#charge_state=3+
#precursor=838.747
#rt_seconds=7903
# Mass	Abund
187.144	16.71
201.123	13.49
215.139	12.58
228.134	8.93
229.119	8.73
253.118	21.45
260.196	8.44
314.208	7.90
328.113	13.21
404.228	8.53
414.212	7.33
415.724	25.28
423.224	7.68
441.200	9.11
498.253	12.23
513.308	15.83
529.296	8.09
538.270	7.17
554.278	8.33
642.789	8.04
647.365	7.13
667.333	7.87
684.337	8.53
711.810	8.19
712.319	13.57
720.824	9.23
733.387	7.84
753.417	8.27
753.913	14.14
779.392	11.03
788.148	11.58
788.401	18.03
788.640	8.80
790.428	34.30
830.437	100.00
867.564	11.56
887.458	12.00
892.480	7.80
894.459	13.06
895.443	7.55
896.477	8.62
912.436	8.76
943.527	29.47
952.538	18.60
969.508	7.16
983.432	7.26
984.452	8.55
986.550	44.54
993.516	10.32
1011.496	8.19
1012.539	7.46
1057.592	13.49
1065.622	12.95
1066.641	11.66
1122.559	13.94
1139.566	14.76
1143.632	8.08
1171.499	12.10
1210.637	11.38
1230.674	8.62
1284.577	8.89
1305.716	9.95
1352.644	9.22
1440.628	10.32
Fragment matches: 404.23 is y3, 733.39 is y6, 830.44 is y7, 415.72 is y7^2+, 943.53 is y8, 1143.63 is y10, 1230.67 is y11, 983.43 is b9, 1171.50 is b11, 1284.58 is b12, 642.79 is b12^2+, 1440.63 is b14-H2O, 720.82 is b14-H2O^2+, 314.21 is int. SLL, 498.25 is int. PSLEA, 684.34 is int. PSLEAW
Proposed peptides:
#1 ASDGETWHVMGLSSLLPSLEAWK (0.90)
Mods: none
Elemental formula: C113H172N28O35S
Theoretical neutral mass: 2513.2261 Da
Explained intensity: 32%
Bond coverage: 8 of 22
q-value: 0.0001
Protein's organism: Cricetulus griseus
Neutral mass: 2513.219 Da
Order not shown by the fragments: A1-V9, M10-G11, S14-L15, S18-E20, A21-K23

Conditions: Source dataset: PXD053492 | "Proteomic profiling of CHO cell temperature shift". Species sampled: Cricetulus griseus. Conditions of this sample: strain: CHO-K1 (monoclonal antibody producing); material: cells; medium: SFM-II; treatment: temperature shift to 31 °C. Enzyme used for proteolysis: trypsin. Data were collected with HCD fragmentation on Orbitrap Eclipse.